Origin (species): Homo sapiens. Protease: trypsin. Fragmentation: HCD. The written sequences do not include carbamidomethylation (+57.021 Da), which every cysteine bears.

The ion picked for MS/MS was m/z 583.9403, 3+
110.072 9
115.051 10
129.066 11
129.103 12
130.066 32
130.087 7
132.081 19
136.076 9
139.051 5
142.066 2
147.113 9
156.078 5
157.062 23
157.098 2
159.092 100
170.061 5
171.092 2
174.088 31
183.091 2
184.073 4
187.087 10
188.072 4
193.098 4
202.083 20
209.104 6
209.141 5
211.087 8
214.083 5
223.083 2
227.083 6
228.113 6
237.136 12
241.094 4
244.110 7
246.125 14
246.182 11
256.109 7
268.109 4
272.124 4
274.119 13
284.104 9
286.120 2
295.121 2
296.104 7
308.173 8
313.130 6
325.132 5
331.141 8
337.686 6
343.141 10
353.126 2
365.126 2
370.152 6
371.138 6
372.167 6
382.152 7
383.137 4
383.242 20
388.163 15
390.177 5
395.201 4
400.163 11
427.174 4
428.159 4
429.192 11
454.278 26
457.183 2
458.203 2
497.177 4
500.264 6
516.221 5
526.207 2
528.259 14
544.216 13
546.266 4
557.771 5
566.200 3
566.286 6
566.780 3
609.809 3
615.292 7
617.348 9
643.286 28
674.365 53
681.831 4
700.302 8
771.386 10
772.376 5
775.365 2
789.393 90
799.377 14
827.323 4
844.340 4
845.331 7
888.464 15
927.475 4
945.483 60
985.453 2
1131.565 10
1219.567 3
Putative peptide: NSWGSSWGVDGYAHVK (prob. 0.99)
Elemental formula: C79H108N22O24 | Theoretical neutral mass: 1748.7907 Da | Error: +4.8 ppm | Explained intensity: 65% | Cleavages seen: 12 of 15 | Source protein: Cathepsin O (CTSO, P43234) | Observed mass: 1748.799 Da
Matched peaks: Imm-H at 110.072; y1-H2O at 129.103; y1-NH3 at 130.087; Imm-Y at 136.076; y1 at 147.113; internal GV at 157.098; Imm-W at 159.092; a2 at 174.088; b2-H2O at 184.073; b2 at 202.083; internal AH at 209.104; internal HV-CO at 209.141; internal HV at 237.136; internal WG at 244.110; internal SW-CO at 246.125; y2 at 246.182; internal SW-H2O at 256.109; internal GVD at 272.124; internal SW at 274.119; internal AHV at 308.173; internal SWG-H2O at 313.130; internal SWG at 331.141; y6++ at 337.686; b3-H2O at 370.152; b3-NH3 at 371.138; internal YAH at 372.167; y3 at 383.242; b3 at 388.163; y7++ at 395.201; b4-H2O at 427.174; b4-NH3 at 428.159; internal GYAH at 429.192; y4 at 454.278; internal WGVD at 458.203; y10-NH3++ at 557.771; y10++ at 566.286; y5 at 617.348; y6 at 674.365; y13++ at 681.831; y7-H2O at 771.386; y7 at 789.393; b8-H2O at 844.340; b8-NH3 at 845.331; y8 at 888.464; y9-H2O at 927.475; y9 at 945.483; y10 at 1131.565